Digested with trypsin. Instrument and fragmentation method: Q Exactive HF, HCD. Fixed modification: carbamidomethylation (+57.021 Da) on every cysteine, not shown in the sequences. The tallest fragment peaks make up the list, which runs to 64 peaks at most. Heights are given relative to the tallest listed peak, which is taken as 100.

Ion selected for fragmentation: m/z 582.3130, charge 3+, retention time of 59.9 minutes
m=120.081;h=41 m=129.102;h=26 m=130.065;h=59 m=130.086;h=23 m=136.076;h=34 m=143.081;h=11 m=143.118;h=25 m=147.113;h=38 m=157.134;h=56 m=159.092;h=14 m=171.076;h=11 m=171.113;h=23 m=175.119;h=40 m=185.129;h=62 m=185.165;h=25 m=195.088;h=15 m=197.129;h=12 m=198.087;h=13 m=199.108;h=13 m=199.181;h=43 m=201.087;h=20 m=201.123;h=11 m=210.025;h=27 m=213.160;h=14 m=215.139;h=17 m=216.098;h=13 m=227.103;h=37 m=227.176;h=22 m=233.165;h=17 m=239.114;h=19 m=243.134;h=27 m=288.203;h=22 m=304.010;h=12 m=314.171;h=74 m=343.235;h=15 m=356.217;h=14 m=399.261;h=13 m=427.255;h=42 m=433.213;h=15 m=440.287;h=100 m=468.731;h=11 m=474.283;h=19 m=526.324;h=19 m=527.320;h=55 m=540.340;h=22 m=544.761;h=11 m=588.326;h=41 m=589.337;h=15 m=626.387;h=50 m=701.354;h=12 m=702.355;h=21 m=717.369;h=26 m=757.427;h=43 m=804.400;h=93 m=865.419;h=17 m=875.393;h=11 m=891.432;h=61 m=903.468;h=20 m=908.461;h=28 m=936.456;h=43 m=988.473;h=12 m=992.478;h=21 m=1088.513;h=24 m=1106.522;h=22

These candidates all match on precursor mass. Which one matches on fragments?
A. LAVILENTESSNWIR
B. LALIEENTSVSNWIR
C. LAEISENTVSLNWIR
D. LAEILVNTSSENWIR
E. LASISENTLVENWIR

Option D, LAEILVNTSSENWIR. Matched b and y ions by option: 8 for A, 6 for B, 7 for C, 13 for D and 6 for E.

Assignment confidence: high
Peak assignments: 440.287: ILVN internal | 804.400: y6 | 314.171: b3 | 185.129: b2 | 891.432: y7 | 157.134: a2 | 427.255: b4 | 588.326: y4 | 175.119: y1 | 717.369: y5 | 1088.513: y9-H2O | 1106.522: y9 | 288.203: y2 | 540.340: b5 | 992.478: y8 | 474.283: y3 | 356.217: EIL internal | 159.092: imm(W) | 399.261: a4 | 544.761: y9-H2O 2+